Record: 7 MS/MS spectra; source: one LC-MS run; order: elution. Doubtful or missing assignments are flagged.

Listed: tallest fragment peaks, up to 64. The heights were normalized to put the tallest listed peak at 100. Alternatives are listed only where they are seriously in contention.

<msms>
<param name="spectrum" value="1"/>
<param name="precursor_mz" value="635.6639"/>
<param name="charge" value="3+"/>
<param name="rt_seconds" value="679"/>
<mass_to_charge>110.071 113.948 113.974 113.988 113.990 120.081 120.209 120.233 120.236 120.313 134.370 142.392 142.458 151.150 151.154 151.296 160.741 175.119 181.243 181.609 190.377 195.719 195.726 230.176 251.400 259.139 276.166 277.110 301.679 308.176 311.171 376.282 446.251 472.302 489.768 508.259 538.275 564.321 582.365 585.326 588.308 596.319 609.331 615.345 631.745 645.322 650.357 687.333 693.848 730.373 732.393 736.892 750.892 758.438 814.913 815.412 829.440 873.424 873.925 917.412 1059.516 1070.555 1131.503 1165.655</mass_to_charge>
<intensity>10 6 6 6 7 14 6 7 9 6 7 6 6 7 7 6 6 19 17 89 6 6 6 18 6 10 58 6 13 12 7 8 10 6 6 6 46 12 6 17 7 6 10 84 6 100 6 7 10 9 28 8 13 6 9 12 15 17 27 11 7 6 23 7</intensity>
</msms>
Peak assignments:
- 175.12: y1
- 276.17: y2
- 615.35: y5
- 308.18: y5(2+)
- 730.37: y6
- 829.44: y7
- 446.25: b2
- 301.68: b3(2+)
- 538.28: b7(2+)
- 645.32: b9(2+)
- 693.85: b10(2+)
- 814.91: b12(2+)
- 259.14: y2-NH3
- 585.33: b3-NH3
- 732.39: b4-NH3
- 120.08: imm. F
- 815.41: b12(2+)+i
Shortlist: {"[TMT6plex]-SERFPNDVDPIETR as its M+1 isotope": 0.90}
PTMs: a TMT 6/10/11-plex tag on the N-terminus | Monoisotopic mass: 1902.9638 Da

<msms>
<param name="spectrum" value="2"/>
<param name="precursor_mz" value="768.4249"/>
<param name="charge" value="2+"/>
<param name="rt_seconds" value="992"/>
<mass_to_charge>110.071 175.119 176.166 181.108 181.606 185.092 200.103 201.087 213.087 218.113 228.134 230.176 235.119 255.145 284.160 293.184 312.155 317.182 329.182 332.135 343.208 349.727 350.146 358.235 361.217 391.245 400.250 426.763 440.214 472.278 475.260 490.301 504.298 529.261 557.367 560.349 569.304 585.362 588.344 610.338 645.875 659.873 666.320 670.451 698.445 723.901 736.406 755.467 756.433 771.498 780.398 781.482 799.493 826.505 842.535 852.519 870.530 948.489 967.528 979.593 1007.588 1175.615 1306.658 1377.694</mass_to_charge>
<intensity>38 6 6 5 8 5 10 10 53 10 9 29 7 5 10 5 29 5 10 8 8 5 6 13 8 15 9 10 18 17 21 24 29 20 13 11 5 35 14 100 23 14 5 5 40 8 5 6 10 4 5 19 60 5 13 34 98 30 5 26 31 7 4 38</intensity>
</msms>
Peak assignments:
- 175.12: y1
- 343.21: y3
- 569.30: y5
- 780.40: y7
- 948.49: y9
- 1175.62: y11
- 756.43: b5
- 967.53: b7
- 255.15: y2-NH3
- 666.32: y6-NH3
Shortlist: {"[TMT6plex]-MNLPAPNPEAPR": 0.85}
PTMs: a TMT 6/10/11-plex tag on the N-terminus | Monoisotopic mass: 1534.8129 Da

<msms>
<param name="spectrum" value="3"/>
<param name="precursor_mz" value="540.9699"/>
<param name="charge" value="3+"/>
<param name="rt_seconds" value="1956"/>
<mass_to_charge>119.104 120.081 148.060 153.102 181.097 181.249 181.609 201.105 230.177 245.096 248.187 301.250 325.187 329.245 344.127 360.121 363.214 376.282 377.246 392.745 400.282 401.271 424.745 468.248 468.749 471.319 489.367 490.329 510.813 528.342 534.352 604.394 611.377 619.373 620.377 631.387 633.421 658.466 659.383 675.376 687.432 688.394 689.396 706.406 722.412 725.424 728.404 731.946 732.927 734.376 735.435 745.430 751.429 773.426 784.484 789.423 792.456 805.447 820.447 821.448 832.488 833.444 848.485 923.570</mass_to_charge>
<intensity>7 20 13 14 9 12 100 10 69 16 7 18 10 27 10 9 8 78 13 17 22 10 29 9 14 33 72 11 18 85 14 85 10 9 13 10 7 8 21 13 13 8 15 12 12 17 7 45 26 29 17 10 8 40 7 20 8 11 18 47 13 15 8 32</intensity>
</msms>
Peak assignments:
- 376.28: y1
- 489.37: y2
- 604.39: y3
- 751.43: y4
- 848.49: y5
- 424.75: y5(2+)
- 329.25: b1
- 400.28: b2
- 471.32: b3
- 528.34: b4
- 659.38: b5
- 773.43: b6
- 687.43: y4-CH4SO
- 784.48: y5-CH4SO
- 392.75: y5-CH4SO(2+)
- 301.25: a1
- 631.39: a5
- 745.43: a6
Shortlist: {"[TMT6plex]-VAAGMNPM[Oxidation]DLK[TMT6plex]": 0.90, "[TMT6plex]-VAAGM[Oxidation]NPMDLK[TMT6plex]": 0.05}
PTMs: a TMT 6/10/11-plex tag on the N-terminus, oxidation on M8 and a TMT 6/10/11-plex tag on K11 | Monoisotopic mass: 1619.8781 Da

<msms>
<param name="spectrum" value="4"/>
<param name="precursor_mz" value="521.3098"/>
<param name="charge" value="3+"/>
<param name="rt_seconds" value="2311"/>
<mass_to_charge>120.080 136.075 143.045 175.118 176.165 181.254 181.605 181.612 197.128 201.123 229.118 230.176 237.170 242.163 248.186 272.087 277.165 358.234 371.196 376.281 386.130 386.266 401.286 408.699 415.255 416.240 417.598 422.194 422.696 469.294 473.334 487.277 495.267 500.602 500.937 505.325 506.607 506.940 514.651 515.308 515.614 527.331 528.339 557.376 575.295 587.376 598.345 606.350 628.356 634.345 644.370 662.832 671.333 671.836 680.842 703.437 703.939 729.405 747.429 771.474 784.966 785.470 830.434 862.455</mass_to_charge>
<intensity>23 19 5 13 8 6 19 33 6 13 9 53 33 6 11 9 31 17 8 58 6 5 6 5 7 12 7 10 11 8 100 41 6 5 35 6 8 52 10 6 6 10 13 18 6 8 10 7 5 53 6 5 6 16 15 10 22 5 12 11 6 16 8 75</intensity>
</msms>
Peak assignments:
- 376.28: y1
- 473.33: y2
- 237.17: y2(2+)
- 587.38: y3
- 358.23: b1
- 487.28: b2
- 634.35: b3
- 747.43: b4
- 862.46: b5
- 606.35: a3
- 515.31: parent-H2O(3+)
- 120.08: imm. F
Shortlist: {"[TMT6plex]-QEFIDLNPK[TMT6plex]": 0.99}
PTMs: a TMT 6/10/11-plex tag on the N-terminus and a TMT 6/10/11-plex tag on K9 | Monoisotopic mass: 1560.8917 Da

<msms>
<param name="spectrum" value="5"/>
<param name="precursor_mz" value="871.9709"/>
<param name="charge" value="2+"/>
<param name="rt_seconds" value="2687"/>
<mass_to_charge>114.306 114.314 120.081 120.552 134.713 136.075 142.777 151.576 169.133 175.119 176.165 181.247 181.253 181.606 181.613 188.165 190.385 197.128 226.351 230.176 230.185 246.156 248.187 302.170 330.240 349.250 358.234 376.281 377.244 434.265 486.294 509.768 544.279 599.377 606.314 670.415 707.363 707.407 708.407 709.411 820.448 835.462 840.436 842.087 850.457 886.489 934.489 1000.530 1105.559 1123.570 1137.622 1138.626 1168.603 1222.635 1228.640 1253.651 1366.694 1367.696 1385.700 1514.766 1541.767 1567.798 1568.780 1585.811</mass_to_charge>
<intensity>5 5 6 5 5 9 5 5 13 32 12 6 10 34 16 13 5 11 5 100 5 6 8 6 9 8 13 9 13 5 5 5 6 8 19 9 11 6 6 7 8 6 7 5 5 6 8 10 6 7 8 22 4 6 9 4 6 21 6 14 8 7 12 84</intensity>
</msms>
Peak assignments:
- 175.12: y1
- 246.16: y2
- 708.41: y6
- 1137.62: y10
- 1366.69: y13
- 377.24: b1
- 434.27: b2
- 606.31: b4
- 707.36: b5
- 820.45: b6
- 934.49: b7
- 1105.56: b9-NH3
- 1367.70: b11-NH3
- 349.25: a1
- 120.08: imm. F
- 136.08: imm. Y
Shortlist: {"[TMT6plex]-FGGDTLNTSVYIAR": 0.99}
PTMs: a TMT 6/10/11-plex tag on the N-terminus | Monoisotopic mass: 1741.9202 Da

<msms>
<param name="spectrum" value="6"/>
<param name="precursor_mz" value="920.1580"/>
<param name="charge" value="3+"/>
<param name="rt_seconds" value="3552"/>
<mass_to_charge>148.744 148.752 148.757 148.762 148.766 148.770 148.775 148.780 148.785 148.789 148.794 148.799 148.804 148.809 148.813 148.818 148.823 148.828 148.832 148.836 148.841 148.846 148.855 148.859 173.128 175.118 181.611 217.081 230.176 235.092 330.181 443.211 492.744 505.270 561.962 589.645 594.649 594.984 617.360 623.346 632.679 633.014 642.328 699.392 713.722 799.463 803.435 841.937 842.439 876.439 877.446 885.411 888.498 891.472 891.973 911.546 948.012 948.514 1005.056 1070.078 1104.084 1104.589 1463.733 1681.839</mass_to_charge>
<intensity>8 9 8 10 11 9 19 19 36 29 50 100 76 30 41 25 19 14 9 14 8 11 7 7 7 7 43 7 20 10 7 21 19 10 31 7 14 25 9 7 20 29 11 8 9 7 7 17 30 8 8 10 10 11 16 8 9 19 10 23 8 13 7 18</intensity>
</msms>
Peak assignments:
- 235.09: y2
- 505.27: b3
- 642.33: b4
- 885.41: b6
- 443.21: b6(2+)
- 492.74: b7(2+)
- 841.94: b11(2+)
- 891.47: b12(2+)
- 948.01: b13(2+)
- 217.08: y2-H2O
- 1104.08: b16-NH3(2+)
- 842.44: b11(2+)+i
- 891.97: b12(2+)+i
- 948.51: b13(2+)+i
- 1104.59: b16-NH3(2+)+i
Shortlist: {"[TMT6plex]-SGMHQDVPK[TMT6plex]EDVIIESVTVSE as its M+1 isotope": 0.90}
PTMs: a TMT 6/10/11-plex tag on the N-terminus and a TMT 6/10/11-plex tag on K9 | Monoisotopic mass: 2756.4308 Da

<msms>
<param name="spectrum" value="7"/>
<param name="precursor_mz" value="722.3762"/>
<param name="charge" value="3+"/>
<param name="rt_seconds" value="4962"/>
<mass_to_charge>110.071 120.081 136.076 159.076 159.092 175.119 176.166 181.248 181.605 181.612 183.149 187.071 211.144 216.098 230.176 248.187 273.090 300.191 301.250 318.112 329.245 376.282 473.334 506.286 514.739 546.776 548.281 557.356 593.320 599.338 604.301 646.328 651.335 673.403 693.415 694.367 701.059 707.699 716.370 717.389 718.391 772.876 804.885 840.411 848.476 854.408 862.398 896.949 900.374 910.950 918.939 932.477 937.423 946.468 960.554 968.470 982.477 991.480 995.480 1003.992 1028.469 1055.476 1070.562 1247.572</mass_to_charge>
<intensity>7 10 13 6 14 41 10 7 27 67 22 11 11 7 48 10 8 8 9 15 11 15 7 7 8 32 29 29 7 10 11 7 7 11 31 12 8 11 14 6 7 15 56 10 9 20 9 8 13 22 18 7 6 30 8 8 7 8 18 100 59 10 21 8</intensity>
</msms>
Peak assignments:
- 175.12: y1
- 1070.56: y10
- 804.89: y16(2+)
- 862.40: y17(2+)
- 918.94: y18(2+)
- 1247.57: y12-NH3
- 716.37: parent-H2O(3+)
- 216.10: int(SAG)
- 120.08: imm. F
- 136.08: imm. Y
Shortlist: {"[TMT6plex]-VIDTTAAGDSFSAGYLAVR plus a sodium ion in place of a proton (+21.982 Da), site not determined": 0.40}

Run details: This one is from Escherichia coli. Conditions of this sample: strain: DH5-alpha; material: cell lysate digest; medium: LB broth. The peptides come from proteins digested with trypsin. Note that the data were acquired on Orbitrap Fusion with HCD fragmentation.